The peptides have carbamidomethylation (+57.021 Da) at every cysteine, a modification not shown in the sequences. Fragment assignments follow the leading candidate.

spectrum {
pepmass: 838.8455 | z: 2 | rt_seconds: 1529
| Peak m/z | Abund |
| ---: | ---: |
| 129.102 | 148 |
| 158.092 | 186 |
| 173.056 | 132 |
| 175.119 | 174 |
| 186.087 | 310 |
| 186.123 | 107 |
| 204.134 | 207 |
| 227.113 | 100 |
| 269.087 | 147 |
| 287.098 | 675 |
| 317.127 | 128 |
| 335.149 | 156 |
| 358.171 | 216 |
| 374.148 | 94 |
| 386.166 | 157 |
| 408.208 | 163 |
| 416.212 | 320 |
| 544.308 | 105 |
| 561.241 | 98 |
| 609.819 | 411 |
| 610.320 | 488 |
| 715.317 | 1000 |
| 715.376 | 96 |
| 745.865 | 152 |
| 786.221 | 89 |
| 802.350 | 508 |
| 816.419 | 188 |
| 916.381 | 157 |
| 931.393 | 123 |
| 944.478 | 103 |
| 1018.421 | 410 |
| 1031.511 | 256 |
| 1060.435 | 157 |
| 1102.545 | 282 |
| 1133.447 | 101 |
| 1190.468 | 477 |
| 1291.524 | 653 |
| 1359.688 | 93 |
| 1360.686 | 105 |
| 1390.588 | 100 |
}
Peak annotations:
- y1+, 175.119
- y2+, 335.149
- y4+, 561.241
- y6+, 715.317
- y7+, 802.350
- y8+, 931.393
- y9+, 1018.421
- y10+, 1133.447
- y11+, 1190.468
- y12+, 1291.524
- y13+, 1390.588
- b2+, 173.056
- b3+, 287.098
- b4+, 386.166
- y1-NH3+, 158.092
- b3-H2O+, 269.087
- a4+, 358.171
Likeliest peptide: DGNVTGDSESPGPECR, 99%
Molecular formula: C64H101N21O30S
Share of listed intensity explained: 55%
Bonds covered: 12 of 15
Protein: Fascin (FSCN1, A0A671WDE7)
Location: 78-93
Organism: Sparus aurata
Precursor neutral mass: 1675.676 Da
Order not fixed by the main ion series: D1-G2, P11-G12, P13-E14

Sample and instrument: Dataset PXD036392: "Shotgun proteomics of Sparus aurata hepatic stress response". The analysed material came from Sparus aurata. Conditions of this sample: material: liver; trial: net handling; time: 45 days. Proteolysis was carried out with trypsin. Analysis was carried out on Q Exactive.